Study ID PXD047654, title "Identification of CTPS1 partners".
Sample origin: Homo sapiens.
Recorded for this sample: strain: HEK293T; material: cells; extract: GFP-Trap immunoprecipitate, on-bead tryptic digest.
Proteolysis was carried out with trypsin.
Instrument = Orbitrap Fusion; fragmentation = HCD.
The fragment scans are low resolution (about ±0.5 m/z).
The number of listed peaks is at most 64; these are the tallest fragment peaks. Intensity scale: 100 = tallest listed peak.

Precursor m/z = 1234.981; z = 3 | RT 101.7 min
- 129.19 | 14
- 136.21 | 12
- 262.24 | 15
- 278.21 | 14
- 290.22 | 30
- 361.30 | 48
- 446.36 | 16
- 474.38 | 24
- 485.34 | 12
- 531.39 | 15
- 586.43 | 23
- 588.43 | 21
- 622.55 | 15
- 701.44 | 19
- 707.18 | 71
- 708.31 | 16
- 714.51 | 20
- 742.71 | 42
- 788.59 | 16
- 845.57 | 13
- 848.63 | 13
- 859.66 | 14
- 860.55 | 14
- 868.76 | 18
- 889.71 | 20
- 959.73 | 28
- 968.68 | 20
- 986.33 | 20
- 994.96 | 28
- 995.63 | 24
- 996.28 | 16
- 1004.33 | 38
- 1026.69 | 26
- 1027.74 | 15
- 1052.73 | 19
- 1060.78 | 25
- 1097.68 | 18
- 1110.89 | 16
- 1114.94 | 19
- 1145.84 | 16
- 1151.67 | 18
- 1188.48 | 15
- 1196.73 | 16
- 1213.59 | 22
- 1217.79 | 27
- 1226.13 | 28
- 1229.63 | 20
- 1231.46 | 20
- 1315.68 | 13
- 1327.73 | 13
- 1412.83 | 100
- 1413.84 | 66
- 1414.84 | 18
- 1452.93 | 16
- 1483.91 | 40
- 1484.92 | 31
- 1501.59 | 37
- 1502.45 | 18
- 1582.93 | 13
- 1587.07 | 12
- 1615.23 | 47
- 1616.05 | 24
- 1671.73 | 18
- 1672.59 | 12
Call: AAFALGGLGSGFASN[+0.9840]REELSALVAPAFAHTSQVLVDK
Certainty: very low
Other possibilities: AAFALGGLGSGFASNR[+0.9840]EELSALVAPAFAHTSQVLVDK (very low); AAFALGGLGSGFASNREELSALVAPAFAHTSQVLVDK picked at isotope +1 (very low)
Fragment annotation, taking the likeliest candidate:
| m/z | ion |
|---|---|
| 129.19 | y1-H2O |
| 262.24 | y2 |
| 290.22 | b3 |
| 361.30 | y3 or b4 |
| 446.36 | a5 |
| 474.38 | y4 or b5 |
| 531.39 | b6 |
| 588.43 | b7 |
| 701.44 | y6 or b8 |
| 707.18 | y13^2 |
| 742.71 | y21^3 or y14^2 |
| 788.59 | y7 |
| 845.57 | b10 |
| 848.63 | y16^2 |
| 889.71 | y8 |
| 1004.33 | b21^2 |
| 1026.69 | y9 |
| 1027.74 | y9 isotope |
| 1097.68 | y10 |
| 1110.89 | b23^2 |
| 1315.68 | y12 |
| 1327.73 | y25^2 |
| 1412.83 | y13 |
| 1413.84 | y13 isotope |
| 1483.91 | y14 |
| 1484.92 | y14 isotope |
| 1501.59 | y29^2 or b31^2 |
| 1582.93 | y15 |
| 1587.07 | y31^2 |
| 1615.23 | y32^2 or b33^2 |